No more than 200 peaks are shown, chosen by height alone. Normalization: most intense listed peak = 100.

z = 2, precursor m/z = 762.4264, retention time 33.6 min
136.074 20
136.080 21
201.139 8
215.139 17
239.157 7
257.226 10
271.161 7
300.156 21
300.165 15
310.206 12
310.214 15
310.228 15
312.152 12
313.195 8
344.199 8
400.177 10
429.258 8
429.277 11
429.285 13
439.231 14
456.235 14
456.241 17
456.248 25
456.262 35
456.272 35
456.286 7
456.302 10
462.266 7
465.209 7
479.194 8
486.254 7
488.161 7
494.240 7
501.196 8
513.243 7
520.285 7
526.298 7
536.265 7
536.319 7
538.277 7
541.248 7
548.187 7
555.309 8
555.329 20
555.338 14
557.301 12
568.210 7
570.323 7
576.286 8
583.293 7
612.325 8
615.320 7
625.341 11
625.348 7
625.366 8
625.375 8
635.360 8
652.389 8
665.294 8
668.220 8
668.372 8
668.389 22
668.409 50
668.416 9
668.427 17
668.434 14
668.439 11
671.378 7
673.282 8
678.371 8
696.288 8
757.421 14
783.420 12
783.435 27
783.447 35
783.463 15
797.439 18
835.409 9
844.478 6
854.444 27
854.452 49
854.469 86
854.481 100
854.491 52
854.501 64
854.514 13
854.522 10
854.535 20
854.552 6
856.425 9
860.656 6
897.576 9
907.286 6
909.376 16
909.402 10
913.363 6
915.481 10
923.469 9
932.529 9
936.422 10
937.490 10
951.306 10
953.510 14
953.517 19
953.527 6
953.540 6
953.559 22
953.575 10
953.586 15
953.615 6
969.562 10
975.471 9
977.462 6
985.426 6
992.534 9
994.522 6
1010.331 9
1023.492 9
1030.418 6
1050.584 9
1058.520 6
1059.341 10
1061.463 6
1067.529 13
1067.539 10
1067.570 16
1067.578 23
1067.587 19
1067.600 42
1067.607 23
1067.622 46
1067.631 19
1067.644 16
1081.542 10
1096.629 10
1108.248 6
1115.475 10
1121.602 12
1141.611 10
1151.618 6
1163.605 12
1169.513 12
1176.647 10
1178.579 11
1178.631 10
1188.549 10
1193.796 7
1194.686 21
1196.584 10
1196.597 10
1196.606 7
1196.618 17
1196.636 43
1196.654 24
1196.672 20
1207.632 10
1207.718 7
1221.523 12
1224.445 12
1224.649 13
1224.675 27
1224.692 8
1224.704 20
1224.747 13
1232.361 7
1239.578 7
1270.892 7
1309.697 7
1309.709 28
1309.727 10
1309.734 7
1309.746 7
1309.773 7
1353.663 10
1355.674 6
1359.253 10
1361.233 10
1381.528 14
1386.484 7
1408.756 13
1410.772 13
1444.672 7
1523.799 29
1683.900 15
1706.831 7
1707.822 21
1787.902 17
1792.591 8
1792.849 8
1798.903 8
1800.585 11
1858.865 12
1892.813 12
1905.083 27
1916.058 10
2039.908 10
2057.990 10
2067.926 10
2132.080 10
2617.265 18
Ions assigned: y3 300.156 | y4 456.262 | y5 555.329 | y6 668.409 | y7 783.435 | y8 854.469 | y9 953.559 | y10 1067.587 | y11 1196.618 | y12 1309.709 | y13 1410.772 | b2 215.139 | b8 856.425 | b11 1224.704 | b13 1408.756 | y4-NH3 439.231 | y11-H2O 1178.579 | b3-H2O 310.214 | b6-H2O 652.389 | b10-H2O 1050.584 | b11-NH3 1207.632 | int(NVAD) 400.177 | int(LENV) 456.248
Peptide call: LTLENVADLVRPSP
Certainty: 0.99
Molecular formula: C67H114N18O22 | Calculated mass: 1522.8355 Da | Precursor mass error: +1.8 ppm | Share of listed intensity explained: 18% | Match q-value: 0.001 | Taxon: Homo sapiens | Precursor neutral mass: 1522.838 Da

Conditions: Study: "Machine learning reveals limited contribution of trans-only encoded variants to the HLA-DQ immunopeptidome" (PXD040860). The biological material was derived from Homo sapiens. Recorded for this sample: run type: fraction series; strain: IHW09072; material: HLA-homozygous B lymphoblastoid cells; medium: RPMI with 15% fetal bovine serum and sodium pyruvate; extract: HLA-DQ-bound peptides (SPVL3 antibody affinity eluate); fraction: RP-HPLC fraction 24. These are peptides measured without any protease digest. The mass spectrometer used for acquisition was TripleTOF 5600.